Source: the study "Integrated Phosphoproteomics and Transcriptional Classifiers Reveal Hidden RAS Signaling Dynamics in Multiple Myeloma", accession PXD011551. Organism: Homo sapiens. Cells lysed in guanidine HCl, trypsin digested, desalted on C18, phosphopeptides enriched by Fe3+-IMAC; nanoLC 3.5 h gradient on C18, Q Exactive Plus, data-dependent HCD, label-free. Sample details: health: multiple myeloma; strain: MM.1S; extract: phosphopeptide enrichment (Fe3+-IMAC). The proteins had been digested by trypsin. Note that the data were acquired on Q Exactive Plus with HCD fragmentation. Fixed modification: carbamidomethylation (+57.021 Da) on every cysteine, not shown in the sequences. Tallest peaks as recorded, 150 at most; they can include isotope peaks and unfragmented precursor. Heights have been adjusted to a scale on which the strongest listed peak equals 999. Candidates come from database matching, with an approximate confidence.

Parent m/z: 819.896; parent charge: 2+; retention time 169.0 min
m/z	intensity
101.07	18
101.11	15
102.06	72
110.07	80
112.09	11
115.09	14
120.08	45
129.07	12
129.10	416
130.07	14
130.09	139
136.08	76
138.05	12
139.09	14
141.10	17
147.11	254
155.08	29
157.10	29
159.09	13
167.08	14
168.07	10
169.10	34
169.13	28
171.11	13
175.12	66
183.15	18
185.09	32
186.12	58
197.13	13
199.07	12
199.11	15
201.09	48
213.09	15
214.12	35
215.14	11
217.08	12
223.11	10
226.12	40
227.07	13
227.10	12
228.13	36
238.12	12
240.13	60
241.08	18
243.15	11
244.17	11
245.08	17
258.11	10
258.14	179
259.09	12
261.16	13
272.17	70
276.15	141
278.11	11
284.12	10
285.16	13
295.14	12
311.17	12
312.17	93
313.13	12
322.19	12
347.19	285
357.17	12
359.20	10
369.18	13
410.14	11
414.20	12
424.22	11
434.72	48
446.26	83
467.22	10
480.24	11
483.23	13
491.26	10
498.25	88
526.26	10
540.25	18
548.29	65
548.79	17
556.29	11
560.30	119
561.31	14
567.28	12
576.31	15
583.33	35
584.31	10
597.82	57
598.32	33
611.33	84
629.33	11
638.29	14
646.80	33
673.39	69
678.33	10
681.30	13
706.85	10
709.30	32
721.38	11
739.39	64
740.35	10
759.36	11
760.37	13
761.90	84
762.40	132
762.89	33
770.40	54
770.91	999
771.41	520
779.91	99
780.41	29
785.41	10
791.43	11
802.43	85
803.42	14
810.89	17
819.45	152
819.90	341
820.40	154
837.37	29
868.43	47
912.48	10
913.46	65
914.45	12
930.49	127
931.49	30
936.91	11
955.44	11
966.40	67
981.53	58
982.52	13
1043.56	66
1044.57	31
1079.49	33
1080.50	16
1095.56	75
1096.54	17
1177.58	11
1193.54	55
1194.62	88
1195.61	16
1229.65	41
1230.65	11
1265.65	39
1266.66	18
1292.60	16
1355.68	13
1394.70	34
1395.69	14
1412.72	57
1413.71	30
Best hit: KGGS(+79.97)WIQEINVAEK (firm)
Formula: C69H112N19O25P; Monoisotopic mass: 1637.7814 Da; Taxon: Homo sapiens; Precursor neutral mass: 1637.777 Da; Residues whose order the peaks leave open: K1-G2
Fragment annotation:
770.91  parent-H3PO4^2
771.41  parent-H3PO4^2 13C
129.10  y1-H2O
819.90  parent^2
347.19  y3
147.11  y1
258.14  y2-H2O
820.40  parent^2 13C
276.15  y2
130.09  y1-NH3
930.49  y8
560.30  y5
312.17  b4-H3PO4
1194.62  b11-H3PO4
498.25  b5-H3PO4
802.43  y7
611.33  b6-H3PO4
446.26  y4
1095.56  b10-H3PO4
102.06  E immonium
673.39  y6
966.40  b8
1043.56  y9
913.46  y8-NH3
548.29  b10-H3PO4^2
739.39  b7-H3PO4
981.53  b9-H3PO4
186.12  b2
1412.72  y13-H3PO4
597.82  b11-H3PO4^2
1193.54  b10
434.72  b8-H3PO4^2
201.09  int(AE)
868.43  b8-H3PO4
1229.65  y10
226.12  b3-NH3
1265.65  b12-H3PO4
228.13  int(IN)
214.12  int(NV)
1394.70  b13-H3PO4
169.10  b2-NH3
646.80  b11^2
1079.49  b9
598.32  b11-H3PO4^2 13C
709.30  b6
1044.57  y9 13C
931.49  y8 13C
1413.71  y13-H3PO4 13C
837.37  b7
540.25  b9^2
101.07  Q immonium
1266.66  b12-H3PO4 13C
810.89  parent-H2O^2
548.79  b10-H3PO4^2 13C
1292.60  b11
1195.61  b11-H3PO4 13C
1080.50  b9 13C
101.11  a1
638.29  b11-NH3^2
561.31  y5 13C
1395.69  b13-H3PO4 13C
159.09  W immonium
171.11  int(VA)
1355.68  y12-H3PO4
285.16  int(NVA)
414.20  int(NVAE)
357.17  int(EIN)
1230.65  y10 13C
410.14  b4
243.15  b3
706.85  y13-H3PO4^2
785.41  y7-NH3
912.48  y8-H2O
491.26  b9-H3PO4^2